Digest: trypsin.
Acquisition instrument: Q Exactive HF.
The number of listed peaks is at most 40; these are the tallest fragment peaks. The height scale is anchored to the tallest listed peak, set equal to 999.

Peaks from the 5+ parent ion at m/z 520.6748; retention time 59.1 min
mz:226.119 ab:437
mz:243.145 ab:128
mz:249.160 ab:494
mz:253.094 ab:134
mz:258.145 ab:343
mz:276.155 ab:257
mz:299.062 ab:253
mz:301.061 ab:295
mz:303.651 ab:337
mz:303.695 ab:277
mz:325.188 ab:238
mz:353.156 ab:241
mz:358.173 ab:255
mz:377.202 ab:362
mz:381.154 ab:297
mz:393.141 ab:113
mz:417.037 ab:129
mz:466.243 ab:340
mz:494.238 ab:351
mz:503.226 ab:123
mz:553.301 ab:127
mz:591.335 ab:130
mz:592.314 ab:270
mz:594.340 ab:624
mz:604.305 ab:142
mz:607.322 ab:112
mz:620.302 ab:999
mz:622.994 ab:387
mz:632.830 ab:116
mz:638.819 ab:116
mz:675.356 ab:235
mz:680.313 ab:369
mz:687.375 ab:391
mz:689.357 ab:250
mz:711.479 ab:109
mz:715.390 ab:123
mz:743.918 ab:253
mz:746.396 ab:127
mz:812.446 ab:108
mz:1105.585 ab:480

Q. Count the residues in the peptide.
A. 23 residues in total.

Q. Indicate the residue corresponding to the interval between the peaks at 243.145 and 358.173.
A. Gap: 115.028 | Match: aspartate (D) | Residue mass: 115.027

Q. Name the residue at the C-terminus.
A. It is lysine (K).

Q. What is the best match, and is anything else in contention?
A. {"KNDYVIGADHIADNRNVLTITEK": 0.99}

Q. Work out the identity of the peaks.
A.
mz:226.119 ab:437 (b2-NH3)
mz:243.145 ab:128 (b2)
mz:249.160 ab:494 (unassigned)
mz:253.094 ab:134 (int. DH)
mz:258.145 ab:343 (y2-H2O)
mz:276.155 ab:257 (y2)
mz:299.062 ab:253 (unassigned)
mz:301.061 ab:295 (unassigned)
mz:303.651 ab:337 (unassigned)
mz:303.695 ab:277 (unassigned)
mz:325.188 ab:238 (unassigned)
mz:353.156 ab:241 (unassigned)
mz:358.173 ab:255 (b3)
mz:377.202 ab:362 (y3)
mz:381.154 ab:297 (int. GADH)
mz:393.141 ab:113 (int. NDY)
mz:417.037 ab:129 (unassigned)
mz:466.243 ab:340 (unassigned)
mz:494.238 ab:351 (unassigned)
mz:503.226 ab:123 (b4-H2O)
mz:553.301 ab:127 (unassigned)
mz:591.335 ab:130 (y5)
mz:592.314 ab:270 (unassigned)
mz:594.340 ab:624 (y10++)
mz:604.305 ab:142 (unassigned)
mz:607.322 ab:112 (unassigned)
mz:620.302 ab:999 (b5)
mz:622.994 ab:387 (y17+++)
mz:632.830 ab:116 (unassigned)
mz:638.819 ab:116 (unassigned)
mz:675.356 ab:235 (unassigned)
mz:680.313 ab:369 (unassigned)
mz:687.375 ab:391 (y12++)
mz:689.357 ab:250 (unassigned)
mz:711.479 ab:109 (unassigned)
mz:715.390 ab:123 (unassigned)
mz:743.918 ab:253 (y13++)
mz:746.396 ab:127 (unassigned)
mz:812.446 ab:108 (y14++)
mz:1105.585 ab:480 (unassigned)

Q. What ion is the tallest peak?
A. m/z 620.302 is b5: the first 5 residues (KNDYV), charge 1+.

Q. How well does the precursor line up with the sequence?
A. By calculation the m/z is 520.6753, which means an error of -1.0 ppm.

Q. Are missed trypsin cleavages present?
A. Total missed: 2 (after K1 and R15).

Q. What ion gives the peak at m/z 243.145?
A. The peak at m/z 243.145 is the ion b2, which here means the first 2 residues (KN), charge 1+.